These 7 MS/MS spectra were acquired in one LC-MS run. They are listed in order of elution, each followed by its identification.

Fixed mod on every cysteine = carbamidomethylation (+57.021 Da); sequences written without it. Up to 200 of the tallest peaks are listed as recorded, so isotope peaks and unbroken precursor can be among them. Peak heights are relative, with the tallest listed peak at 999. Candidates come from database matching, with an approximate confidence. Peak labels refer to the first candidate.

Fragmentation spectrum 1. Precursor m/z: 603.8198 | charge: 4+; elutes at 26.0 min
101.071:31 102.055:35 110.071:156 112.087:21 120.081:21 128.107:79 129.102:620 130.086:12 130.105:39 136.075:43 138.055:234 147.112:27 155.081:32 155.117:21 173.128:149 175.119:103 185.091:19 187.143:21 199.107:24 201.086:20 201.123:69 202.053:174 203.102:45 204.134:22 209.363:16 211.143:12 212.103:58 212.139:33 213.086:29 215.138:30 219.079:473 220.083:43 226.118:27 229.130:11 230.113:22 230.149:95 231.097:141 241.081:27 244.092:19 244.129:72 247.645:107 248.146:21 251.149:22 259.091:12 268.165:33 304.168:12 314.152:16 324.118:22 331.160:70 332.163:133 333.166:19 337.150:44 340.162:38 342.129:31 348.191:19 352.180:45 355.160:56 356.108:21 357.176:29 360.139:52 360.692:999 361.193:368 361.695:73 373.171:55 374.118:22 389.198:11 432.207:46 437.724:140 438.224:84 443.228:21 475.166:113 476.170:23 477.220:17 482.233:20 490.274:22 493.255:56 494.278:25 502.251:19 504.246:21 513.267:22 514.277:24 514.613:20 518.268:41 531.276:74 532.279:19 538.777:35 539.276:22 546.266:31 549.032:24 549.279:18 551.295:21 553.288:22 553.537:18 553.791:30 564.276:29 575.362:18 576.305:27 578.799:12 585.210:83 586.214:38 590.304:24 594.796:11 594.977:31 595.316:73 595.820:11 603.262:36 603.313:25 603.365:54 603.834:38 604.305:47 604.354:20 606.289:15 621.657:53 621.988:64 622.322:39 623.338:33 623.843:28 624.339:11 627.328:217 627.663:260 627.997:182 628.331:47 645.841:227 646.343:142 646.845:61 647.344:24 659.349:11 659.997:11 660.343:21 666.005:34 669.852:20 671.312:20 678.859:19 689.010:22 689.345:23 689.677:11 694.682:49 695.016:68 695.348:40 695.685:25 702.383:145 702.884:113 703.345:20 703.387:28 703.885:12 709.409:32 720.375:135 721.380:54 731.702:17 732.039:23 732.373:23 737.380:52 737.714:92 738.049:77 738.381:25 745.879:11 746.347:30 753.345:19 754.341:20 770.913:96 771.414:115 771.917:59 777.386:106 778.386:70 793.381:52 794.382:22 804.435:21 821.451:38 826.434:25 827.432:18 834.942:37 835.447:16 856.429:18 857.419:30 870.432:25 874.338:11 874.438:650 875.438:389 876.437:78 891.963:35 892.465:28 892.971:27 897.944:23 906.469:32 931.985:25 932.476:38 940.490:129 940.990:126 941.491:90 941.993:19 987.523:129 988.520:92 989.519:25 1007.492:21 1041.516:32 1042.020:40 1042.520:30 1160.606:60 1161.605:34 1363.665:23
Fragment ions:
y1: 175.119
y3: 494.278
y3++: 247.645
y5: 720.375
y5++: 360.692
y7++: 482.233
y8++: 538.777
y9++: 595.316
y10++: 645.841
y11++: 702.383
y12++: 770.913
y12+++: 514.277
y13++: 834.942
y14++: 891.963
y14+++: 594.977
y15++: 940.490
y15+++: 627.328
y17++: 1041.516
y17+++: 694.682
y18+++: 737.380
y18++++: 553.288
b2: 201.123
b5: 531.276
b8: 870.432
b9: 1007.492
b9++: 504.246
y5-NH3: 703.345
y5-NH3++: 352.180
y13-NH3++: 826.434
y15-NH3++: 931.985
b5-H2O: 513.267
a2: 173.128
parent++++: 603.313
int DPE-H2O: 324.118
int KSD: 331.160
int PNQ: 340.162
int DPE: 342.129
int IQD: 357.176
int TKSD: 432.207
int PNQH: 477.220
int PEYR: 546.266
int PNQHL: 590.304
immonium Q: 101.071
immonium E: 102.055
immonium H: 110.071
immonium R-NH3: 112.087
immonium Y: 136.075
y3++ 13C: 248.146
y5++ 13C: 361.193
y5++ 13C2: 361.695
y12+++ 13C: 514.613
b5 13C: 532.279
y8++ 13C: 539.276
y18++++ 13C: 553.537
y18++++ 13C2: 553.791
y9++ 13C: 595.820
y15+++ 13C: 627.663
y15+++ 13C2: 627.997
y15+++ 13C3: 628.331
y10++ 13C: 646.343
y10++ 13C2: 646.845
y10++ 13C3: 647.344
y17+++ 13C: 695.016
y17+++ 13C2: 695.348
y17+++ 13C3: 695.685
y11++ 13C: 702.884
y11++ 13C2: 703.387
y11++ 13C3: 703.885
y5 13C: 721.380
y18+++ 13C: 737.714
y18+++ 13C2: 738.049
y18+++ 13C3: 738.381
y12++ 13C: 771.414
y12++ 13C2: 771.917
y13++ 13C: 835.447
y14++ 13C: 892.465
y14++ 13C2: 892.971
y15++ 13C: 940.990
y15++ 13C2: 941.491
y15++ 13C3: 941.993
y17++ 13C: 1042.020
y17++ 13C2: 1042.520
Shortlist:
- VTKSDPNQHLTIIQDPEYRR with an M+2 precursor | 99%

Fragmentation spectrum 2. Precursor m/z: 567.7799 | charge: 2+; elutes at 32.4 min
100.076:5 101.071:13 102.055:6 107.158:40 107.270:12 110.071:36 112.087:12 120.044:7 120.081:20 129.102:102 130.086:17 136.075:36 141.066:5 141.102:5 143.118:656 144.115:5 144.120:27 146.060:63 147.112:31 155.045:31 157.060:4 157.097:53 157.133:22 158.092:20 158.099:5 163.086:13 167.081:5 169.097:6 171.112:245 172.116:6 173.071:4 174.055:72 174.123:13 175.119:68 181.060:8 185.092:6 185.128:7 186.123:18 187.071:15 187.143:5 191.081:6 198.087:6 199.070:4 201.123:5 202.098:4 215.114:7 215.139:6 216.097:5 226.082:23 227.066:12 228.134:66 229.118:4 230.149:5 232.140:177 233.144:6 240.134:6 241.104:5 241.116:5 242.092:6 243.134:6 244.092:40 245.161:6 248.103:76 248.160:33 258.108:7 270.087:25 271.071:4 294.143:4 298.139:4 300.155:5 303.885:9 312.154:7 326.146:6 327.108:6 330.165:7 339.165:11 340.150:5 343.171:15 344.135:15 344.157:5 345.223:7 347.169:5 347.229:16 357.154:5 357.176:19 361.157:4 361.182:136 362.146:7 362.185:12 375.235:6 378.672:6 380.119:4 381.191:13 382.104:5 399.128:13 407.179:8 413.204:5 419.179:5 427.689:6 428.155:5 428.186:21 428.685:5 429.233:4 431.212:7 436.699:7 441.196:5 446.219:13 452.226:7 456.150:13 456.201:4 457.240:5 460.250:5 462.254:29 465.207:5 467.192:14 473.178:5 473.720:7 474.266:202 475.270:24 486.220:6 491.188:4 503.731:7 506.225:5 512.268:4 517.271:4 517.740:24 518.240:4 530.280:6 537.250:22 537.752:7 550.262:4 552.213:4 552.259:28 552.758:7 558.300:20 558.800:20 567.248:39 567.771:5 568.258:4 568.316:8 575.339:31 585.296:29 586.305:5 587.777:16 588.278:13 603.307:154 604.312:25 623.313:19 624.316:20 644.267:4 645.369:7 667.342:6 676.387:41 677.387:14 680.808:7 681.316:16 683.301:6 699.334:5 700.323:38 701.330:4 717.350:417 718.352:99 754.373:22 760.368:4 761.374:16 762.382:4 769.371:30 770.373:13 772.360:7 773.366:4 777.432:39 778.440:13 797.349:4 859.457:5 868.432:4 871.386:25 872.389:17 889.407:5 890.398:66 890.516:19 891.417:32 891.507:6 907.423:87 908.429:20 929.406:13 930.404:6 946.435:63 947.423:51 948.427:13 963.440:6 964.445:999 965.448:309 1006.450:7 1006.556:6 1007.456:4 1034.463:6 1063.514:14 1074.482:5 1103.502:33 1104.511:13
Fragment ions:
y1: 175.119
y2: 232.140
y3: 361.182
y4: 474.266
y5: 603.307
y6: 717.350
y7: 907.423
y8: 964.445
y9: 1063.514
b2: 171.112
b3: 228.134
y1-NH3: 158.092
y2-NH3: 215.114
y3-H2O: 343.171
y3-NH3: 344.157
y4-NH3: 457.240
y5-H2O: 585.296
y6-H2O: 699.334
y6-NH3: 700.323
y7-H2O: 889.407
y7-NH3: 890.398
y8-H2O: 946.435
y8-NH3: 947.423
y8-H2O++: 473.720
b6-NH3: 644.267
a2: 143.118
int VG-CO: 129.102
int VG: 157.097
int EG: 187.071
int EL-CO: 215.139
int NE-CO: 216.097
int NE-H2O: 226.082
int EL: 243.134
int NE: 244.092
int GW[Trp->Kynurenin]: 248.103
int LEG: 300.155
int NEL-H2O: 339.165
int VGW[Trp->Kynurenin]: 347.169
int NEL: 357.176
int GW[Trp->Kynurenin]N: 362.146
int NELE: 486.220
int GW[Trp->Kynurenin]NE: 491.188
immonium E: 102.055
immonium R-NH3: 112.087
a2 13C: 144.120
int VG 13C: 158.099
b2 13C: 172.116
y2 13C: 233.144
y3 13C: 362.185
y4 13C: 475.270
y5 13C: 604.312
y6-NH3 13C: 701.330
y6 13C: 718.352
y7 13C: 908.429
y8-NH3 13C: 948.427
y8 13C: 965.448
Shortlist:
- AVGW[Trp->Kynurenin]NELEGR | 90%

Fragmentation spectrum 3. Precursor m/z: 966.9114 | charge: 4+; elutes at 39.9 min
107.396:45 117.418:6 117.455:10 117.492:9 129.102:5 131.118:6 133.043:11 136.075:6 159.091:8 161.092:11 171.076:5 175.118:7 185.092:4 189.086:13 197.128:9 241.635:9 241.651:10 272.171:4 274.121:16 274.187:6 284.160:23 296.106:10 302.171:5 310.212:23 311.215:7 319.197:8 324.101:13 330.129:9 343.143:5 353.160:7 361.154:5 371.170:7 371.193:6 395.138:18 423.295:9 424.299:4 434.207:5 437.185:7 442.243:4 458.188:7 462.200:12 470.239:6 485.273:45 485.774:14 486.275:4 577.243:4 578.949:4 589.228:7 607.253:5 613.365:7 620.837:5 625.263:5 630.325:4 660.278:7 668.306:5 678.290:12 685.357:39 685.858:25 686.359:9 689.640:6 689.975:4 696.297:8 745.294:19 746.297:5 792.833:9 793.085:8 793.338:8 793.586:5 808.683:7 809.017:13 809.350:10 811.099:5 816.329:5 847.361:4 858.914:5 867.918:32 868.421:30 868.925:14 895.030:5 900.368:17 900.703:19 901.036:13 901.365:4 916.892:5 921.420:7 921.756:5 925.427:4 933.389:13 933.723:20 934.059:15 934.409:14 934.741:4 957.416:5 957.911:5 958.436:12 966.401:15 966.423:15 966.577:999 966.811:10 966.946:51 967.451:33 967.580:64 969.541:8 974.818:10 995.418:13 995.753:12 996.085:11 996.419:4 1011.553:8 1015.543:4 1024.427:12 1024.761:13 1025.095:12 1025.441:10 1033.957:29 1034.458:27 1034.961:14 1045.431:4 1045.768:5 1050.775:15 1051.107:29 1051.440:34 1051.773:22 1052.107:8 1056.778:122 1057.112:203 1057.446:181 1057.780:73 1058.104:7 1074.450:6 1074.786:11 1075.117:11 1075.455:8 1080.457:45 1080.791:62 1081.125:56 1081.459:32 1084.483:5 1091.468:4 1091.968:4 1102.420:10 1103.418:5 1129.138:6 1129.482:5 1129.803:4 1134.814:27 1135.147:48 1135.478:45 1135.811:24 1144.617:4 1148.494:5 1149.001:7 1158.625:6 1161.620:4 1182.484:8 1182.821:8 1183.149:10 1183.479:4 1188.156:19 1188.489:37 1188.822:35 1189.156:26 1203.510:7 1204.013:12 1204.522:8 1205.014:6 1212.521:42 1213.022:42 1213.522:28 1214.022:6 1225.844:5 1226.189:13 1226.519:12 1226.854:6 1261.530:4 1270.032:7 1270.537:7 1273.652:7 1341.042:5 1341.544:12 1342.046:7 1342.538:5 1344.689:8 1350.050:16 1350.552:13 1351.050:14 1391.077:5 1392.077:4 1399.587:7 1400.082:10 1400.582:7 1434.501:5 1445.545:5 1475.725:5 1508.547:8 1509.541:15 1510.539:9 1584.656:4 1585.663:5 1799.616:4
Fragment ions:
y1: 175.118
y2: 272.171
y8: 969.541
y8++: 485.273
y10++: 620.837
y11++: 685.357
y14++: 867.918
y14+++: 578.949
y15++: 925.427
y17++: 1033.957
y17+++: 689.640
y18++: 1091.468
y19++: 1148.494
y21++: 1212.521
y21+++: 808.683
y22++: 1270.032
y23++: 1350.050
y23+++: 900.368
y24++: 1399.587
y24+++: 933.389
y25+++: 995.418
y26+++: 1024.427
y27++: 1584.656
y27+++: 1056.778
y28+++: 1080.457
y29+++: 1134.814
y30+++: 1188.156
y31+++: 1225.844
b2: 189.086
b3: 302.171
b4: 462.200
b5: 625.263
b6: 696.297
y14-H2O++: 858.914
y21-H2O++: 1203.510
y21-NH3++: 1204.013
y22-NH3++: 1261.530
y23-H2O++: 1341.042
y23-NH3++: 1341.544
y24-NH3++: 1391.077
b2-H2O: 171.076
b3-H2O: 284.160
b5-H2O: 607.253
b6-H2O: 678.290
a2: 161.092
a4: 434.207
a6: 668.306
int PS: 185.092
int LC: 274.121
int CY-CO: 296.106
int CY: 324.101
int SLC-H2O: 343.143
int PSW-H2O: 353.160
int SLC: 361.154
int PSW: 371.170
int CYA: 395.138
int LCY: 437.185
int PSWV: 470.239
int PSWVCD: 745.294
immonium C(cam): 133.043
immonium Y: 136.075
immonium W: 159.091
y8++ 13C: 485.774
y8++ 13C2: 486.275
y11++ 13C: 685.858
y11++ 13C2: 686.359
y17+++ 13C: 689.975
int PSWVCD 13C: 746.297
y21+++ 13C: 809.017
y21+++ 13C2: 809.350
y14++ 13C: 868.421
y14++ 13C2: 868.925
y23+++ 13C: 900.703
y23+++ 13C2: 901.036
y23+++ 13C3: 901.365
y24+++ 13C: 933.723
y24+++ 13C2: 934.059
y25+++ 13C: 995.753
y25+++ 13C2: 996.085
y25+++ 13C3: 996.419
y26+++ 13C: 1024.761
y26+++ 13C2: 1025.095
y17++ 13C: 1034.458
y17++ 13C2: 1034.961
y27+++ 13C: 1057.112
y27+++ 13C2: 1057.446
y27+++ 13C3: 1057.780
y28+++ 13C: 1080.791
y28+++ 13C2: 1081.125
y28+++ 13C3: 1081.459
y18++ 13C: 1091.968
y29+++ 13C: 1135.147
y29+++ 13C2: 1135.478
y29+++ 13C3: 1135.811
y19++ 13C: 1149.001
y30+++ 13C: 1188.489
y30+++ 13C2: 1188.822
y30+++ 13C3: 1189.156
y21-NH3++ 13C: 1204.522
y21-NH3++ 13C2: 1205.014
y21++ 13C: 1213.022
y21++ 13C2: 1213.522
y21++ 13C3: 1214.022
y31+++ 13C: 1226.189
y31+++ 13C2: 1226.519
y31+++ 13C3: 1226.854
y22++ 13C: 1270.537
y23-NH3++ 13C: 1342.046
y23-NH3++ 13C2: 1342.538
y23++ 13C: 1350.552
y23++ 13C2: 1351.050
y24++ 13C: 1400.082
y24++ 13C2: 1400.582
Shortlist:
- TSLCYAPSWVCDGANDCGDYSDERDCPGVKRPR with an M+1 precursor | 99%

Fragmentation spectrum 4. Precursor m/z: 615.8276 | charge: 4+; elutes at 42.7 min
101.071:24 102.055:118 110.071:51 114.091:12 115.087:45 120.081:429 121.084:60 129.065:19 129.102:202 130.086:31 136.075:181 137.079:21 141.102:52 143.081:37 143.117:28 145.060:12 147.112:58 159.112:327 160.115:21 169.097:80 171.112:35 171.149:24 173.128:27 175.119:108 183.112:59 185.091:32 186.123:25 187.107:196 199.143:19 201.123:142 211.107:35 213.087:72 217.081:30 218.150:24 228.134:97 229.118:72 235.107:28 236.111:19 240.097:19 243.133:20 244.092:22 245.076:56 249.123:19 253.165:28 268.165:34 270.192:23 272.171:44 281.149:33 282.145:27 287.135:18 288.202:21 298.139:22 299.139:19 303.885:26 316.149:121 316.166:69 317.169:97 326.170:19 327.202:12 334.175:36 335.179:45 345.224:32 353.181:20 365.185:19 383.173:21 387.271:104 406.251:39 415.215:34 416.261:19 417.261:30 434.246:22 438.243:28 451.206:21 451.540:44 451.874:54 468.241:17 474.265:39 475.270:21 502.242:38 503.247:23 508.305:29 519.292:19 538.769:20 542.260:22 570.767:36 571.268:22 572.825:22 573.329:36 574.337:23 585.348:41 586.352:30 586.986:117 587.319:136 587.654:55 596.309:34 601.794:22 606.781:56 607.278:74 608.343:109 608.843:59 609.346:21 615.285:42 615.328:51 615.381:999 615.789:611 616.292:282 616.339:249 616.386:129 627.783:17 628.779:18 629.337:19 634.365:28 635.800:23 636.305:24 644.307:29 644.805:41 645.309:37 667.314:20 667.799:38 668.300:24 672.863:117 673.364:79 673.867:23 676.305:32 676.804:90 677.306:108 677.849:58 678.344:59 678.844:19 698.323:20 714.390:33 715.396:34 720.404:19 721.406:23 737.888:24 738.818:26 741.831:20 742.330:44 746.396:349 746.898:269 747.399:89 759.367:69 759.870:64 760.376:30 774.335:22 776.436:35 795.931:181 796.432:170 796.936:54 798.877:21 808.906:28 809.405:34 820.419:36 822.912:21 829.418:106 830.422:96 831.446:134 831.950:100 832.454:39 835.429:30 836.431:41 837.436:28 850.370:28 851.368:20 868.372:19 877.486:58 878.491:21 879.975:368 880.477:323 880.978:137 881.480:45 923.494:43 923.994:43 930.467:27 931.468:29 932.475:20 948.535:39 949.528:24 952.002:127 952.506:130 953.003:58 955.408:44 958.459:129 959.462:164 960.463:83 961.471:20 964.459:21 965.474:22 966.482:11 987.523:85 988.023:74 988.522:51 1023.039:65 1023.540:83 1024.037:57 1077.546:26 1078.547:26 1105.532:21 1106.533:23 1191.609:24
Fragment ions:
y1: 175.119
y9++: 508.305
y10++: 572.825
y11++: 608.343
y12++: 672.863
y13++: 746.396
y14++: 795.931
y15++: 831.446
y16++: 879.975
y16+++: 586.986
y17++: 923.494
y18++: 952.002
y19++: 987.523
y20++: 1023.039
b2: 187.107
b3: 316.149
b4: 415.215
y13-NH3++: 737.888
b2-H2O: 169.097
b3-H2O: 298.139
b5-H2O: 468.241
a2: 159.112
int AG-CO: 101.071
int AA-CO: 115.087
int AG: 129.065
int AA: 143.081
int VA-CO: 143.117
int GS: 145.060
int VA: 171.112
int SP: 185.091
int VE-CO: 201.123
int VE-H2O: 211.107
int AGV: 228.134
int VE: 229.118
int PAV: 268.165
int AAGS: 287.135
immonium E: 102.055
immonium F: 120.081
immonium F 13C: 121.084
a2 13C: 160.115
y10++ 13C: 573.329
y16+++ 13C: 587.319
y16+++ 13C2: 587.654
y11++ 13C: 608.843
y11++ 13C2: 609.346
y12++ 13C: 673.364
y12++ 13C2: 673.867
y13++ 13C: 746.898
y13++ 13C2: 747.399
y14++ 13C: 796.432
y14++ 13C2: 796.936
y15++ 13C: 831.950
y15++ 13C2: 832.454
y16++ 13C: 880.477
y16++ 13C2: 880.978
y16++ 13C3: 881.480
y17++ 13C: 923.994
y18++ 13C: 952.506
y18++ 13C2: 953.003
y19++ 13C: 988.023
y19++ 13C2: 988.522
y20++ 13C: 1023.540
y20++ 13C2: 1024.037
Shortlist:
- SVEVAAGSPAVFEAETERAGVKVR with an M+1 precursor | 99%

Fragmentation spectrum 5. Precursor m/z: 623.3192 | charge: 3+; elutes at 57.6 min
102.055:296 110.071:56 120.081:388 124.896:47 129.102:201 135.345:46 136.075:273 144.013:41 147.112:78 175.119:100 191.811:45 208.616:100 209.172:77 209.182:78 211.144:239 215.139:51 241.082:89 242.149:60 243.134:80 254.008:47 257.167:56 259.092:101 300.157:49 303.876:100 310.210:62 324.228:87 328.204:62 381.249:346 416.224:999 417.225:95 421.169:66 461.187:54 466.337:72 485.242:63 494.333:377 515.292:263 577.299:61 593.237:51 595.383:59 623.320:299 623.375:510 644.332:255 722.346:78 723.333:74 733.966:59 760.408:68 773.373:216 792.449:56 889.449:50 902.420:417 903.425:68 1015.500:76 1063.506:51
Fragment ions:
y1: 175.119
y4: 416.224
y4++: 208.616
y5: 515.292
y6: 644.332
y7: 773.373
y8: 902.420
y9: 1015.500
b5: 577.299
b6-H2O: 722.346
b6-NH3: 723.333
parent+++: 623.320
int LE-CO: 215.139
int EQ[Deamidated]-H2O: 241.082
int IQ: 242.149
int LE: 243.134
int EQ[Deamidated]: 259.092
immonium E: 102.055
immonium F: 120.081
immonium Y: 136.075
y4 13C: 417.225
y8 13C: 903.425
Shortlist:
- TSFIQYLLEQ[Deamidated]EVPGSR | 99%

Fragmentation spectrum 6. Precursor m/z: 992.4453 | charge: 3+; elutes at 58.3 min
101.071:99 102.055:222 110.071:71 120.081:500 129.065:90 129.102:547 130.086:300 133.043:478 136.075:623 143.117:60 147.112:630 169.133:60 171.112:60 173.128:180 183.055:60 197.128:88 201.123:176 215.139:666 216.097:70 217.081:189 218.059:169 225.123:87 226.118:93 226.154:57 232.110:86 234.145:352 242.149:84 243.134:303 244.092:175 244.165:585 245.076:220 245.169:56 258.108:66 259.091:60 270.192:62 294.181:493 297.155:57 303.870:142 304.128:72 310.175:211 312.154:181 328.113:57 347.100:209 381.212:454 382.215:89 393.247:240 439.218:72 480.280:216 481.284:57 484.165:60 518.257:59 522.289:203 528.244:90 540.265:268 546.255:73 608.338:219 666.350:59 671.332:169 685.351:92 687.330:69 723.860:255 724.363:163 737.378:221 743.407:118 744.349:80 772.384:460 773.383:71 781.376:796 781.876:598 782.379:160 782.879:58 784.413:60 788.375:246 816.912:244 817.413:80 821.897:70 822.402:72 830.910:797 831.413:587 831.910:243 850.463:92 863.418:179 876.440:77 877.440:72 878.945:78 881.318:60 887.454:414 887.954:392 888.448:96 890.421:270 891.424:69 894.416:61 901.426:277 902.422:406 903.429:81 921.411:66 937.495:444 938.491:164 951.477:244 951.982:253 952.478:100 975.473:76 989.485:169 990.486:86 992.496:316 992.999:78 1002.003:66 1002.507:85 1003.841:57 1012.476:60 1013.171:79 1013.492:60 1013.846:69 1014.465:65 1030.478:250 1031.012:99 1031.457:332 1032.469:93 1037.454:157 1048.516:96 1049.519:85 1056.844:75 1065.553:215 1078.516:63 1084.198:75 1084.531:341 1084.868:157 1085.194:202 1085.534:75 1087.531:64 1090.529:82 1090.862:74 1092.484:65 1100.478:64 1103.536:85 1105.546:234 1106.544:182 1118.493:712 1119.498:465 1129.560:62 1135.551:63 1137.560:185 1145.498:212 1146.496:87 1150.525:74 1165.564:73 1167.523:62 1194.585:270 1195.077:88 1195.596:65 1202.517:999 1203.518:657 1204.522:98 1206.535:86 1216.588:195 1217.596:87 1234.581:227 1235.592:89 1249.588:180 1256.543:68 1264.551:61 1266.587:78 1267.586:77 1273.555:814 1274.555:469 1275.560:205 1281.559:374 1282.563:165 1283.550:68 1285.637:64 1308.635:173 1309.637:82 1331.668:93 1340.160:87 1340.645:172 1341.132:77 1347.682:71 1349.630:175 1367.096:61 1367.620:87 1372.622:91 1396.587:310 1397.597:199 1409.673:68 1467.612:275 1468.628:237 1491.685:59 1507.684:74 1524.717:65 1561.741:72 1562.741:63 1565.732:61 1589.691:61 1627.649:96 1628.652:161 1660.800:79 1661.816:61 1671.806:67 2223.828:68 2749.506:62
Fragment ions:
y1: 147.112
y2: 310.175
y3: 439.218
y4: 540.265
y5: 687.330
y6: 788.375
y7: 902.422
y8: 1031.457
y9: 1118.493
y10: 1281.559
y11: 1396.587
y12: 1467.612
y13: 1627.649
b2: 243.134
b10: 1105.546
b11: 1234.581
b12: 1347.682
b13: 1507.684
y1-H2O: 129.102
y1-NH3: 130.086
y9-H2O: 1100.478
y10-NH3: 1264.551
b2-H2O: 225.123
b3-H2O: 312.154
b5-H2O: 546.255
b10-H2O: 1087.531
b11-H2O: 1216.588
b14-NH3: 1561.741
a1: 102.055
a2: 215.139
int CAD: 347.100
immonium Q: 101.071
immonium F: 120.081
immonium C(cam): 133.043
immonium Y: 136.075
y7 13C: 903.429
y8 13C: 1032.469
b10 13C: 1106.544
y9 13C: 1119.498
b11-H2O 13C: 1217.596
b11 13C: 1235.592
y10 13C: 1282.563
y11 13C: 1397.597
y12 13C: 1468.628
b14-NH3 13C: 1562.741
y13 13C: 1628.652
Shortlist:
- ELSSFIDKGQELCADYSENTFTEYK with an M+1 precursor | 90%

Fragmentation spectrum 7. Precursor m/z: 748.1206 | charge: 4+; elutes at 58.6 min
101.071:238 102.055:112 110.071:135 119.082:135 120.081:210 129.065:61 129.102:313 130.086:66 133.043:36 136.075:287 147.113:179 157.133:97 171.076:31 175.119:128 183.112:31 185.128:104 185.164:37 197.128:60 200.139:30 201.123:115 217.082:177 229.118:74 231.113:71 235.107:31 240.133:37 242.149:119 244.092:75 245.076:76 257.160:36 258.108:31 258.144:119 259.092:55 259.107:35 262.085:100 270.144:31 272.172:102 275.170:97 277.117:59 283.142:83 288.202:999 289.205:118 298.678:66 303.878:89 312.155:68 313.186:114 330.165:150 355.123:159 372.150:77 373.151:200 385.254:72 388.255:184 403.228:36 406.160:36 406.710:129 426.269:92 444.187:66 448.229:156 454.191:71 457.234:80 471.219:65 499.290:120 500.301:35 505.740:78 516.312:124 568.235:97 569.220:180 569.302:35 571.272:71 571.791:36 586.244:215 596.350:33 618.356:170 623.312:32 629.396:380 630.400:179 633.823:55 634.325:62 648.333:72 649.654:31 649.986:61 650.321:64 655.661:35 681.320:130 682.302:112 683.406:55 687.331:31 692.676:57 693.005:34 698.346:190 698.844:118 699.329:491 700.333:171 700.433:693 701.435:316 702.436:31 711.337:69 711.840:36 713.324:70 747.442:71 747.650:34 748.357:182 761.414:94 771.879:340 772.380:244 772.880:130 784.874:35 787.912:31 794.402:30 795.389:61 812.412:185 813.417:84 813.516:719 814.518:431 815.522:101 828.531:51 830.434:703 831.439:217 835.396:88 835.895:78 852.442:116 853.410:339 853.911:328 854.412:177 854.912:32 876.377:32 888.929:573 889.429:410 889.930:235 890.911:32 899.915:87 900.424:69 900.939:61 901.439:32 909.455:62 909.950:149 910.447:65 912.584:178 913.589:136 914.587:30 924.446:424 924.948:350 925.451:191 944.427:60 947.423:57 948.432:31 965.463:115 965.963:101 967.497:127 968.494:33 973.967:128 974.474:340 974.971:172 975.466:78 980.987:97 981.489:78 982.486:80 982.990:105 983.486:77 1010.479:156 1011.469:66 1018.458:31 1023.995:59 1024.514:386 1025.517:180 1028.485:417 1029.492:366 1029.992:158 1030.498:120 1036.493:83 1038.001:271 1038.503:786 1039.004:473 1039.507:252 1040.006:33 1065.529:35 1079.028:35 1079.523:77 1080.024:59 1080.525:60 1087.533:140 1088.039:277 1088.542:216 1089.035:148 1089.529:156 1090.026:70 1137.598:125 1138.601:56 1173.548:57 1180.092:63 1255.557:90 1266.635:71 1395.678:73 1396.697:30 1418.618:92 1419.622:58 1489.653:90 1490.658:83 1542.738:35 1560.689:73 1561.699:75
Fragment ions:
y1: 175.119
y2: 288.202
y3: 403.228
y5: 618.356
y7: 830.434
y8: 967.497
y9: 1024.514
y10: 1137.598
y10++: 569.302
y11: 1266.635
y11++: 633.823
y12: 1395.678
y12++: 698.346
y13: 1542.738
y13++: 771.879
y14++: 853.410
y15++: 888.929
y16++: 924.446
y17++: 980.987
y18++: 1038.503
y18+++: 692.676
b2: 244.092
b3: 372.150
b4: 471.219
b5: 586.244
b6: 699.329
b7: 812.412
b9: 1028.485
y4-H2O++: 257.160
b3-NH3: 355.123
b4-NH3: 454.191
b5-H2O: 568.235
b5-NH3: 569.220
b6-H2O: 681.320
b6-NH3: 682.302
b7-H2O: 794.402
b7-NH3: 795.389
b9-H2O: 1010.479
a1: 101.071
int LA-CO: 157.133
int LA: 185.128
int DI-CO: 201.123
int TD: 217.082
int DI: 229.118
int AY: 235.107
int EE: 259.092
int FE-H2O: 259.107
int FE: 277.117
int LTD-H2O: 312.155
int LTD: 330.165
int FEE: 406.160
immonium E: 102.055
immonium H: 110.071
immonium F: 120.081
immonium Y: 136.075
y2 13C: 289.205
y11++ 13C: 634.325
y18+++ 13C: 693.005
y12++ 13C: 698.844
b6 13C: 700.333
y13++ 13C: 772.380
y13++ 13C2: 772.880
b7 13C: 813.417
y7 13C: 831.439
y14++ 13C: 853.911
y14++ 13C2: 854.412
y14++ 13C3: 854.912
y15++ 13C: 889.429
y15++ 13C2: 889.930
y16++ 13C: 924.948
y16++ 13C2: 925.451
y8 13C: 968.494
y17++ 13C: 981.489
y9 13C: 1025.517
b9 13C: 1029.492
b9 13C2: 1030.498
y18++ 13C: 1039.004
y18++ 13C2: 1039.507
y18++ 13C3: 1040.006
y10 13C: 1138.601
Shortlist:
- QDQVDILTDLAAYFEEIGHPDSKDIR with an M+1 precursor | 99%

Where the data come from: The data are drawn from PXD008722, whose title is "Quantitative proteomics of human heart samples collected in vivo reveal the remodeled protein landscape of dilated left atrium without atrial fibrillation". Sampled organism(s): Homo sapiens. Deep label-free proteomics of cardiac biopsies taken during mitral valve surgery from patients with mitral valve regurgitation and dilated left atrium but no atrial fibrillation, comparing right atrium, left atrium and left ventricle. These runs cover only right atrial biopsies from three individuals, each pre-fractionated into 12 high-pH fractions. The sample: material: right atrium biopsy; clinical group: mitral valve regurgitation; fraction: 12. Digestion: trypsin. Tandem mass spectra were obtained on Q Exactive by means of HCD fragmentation.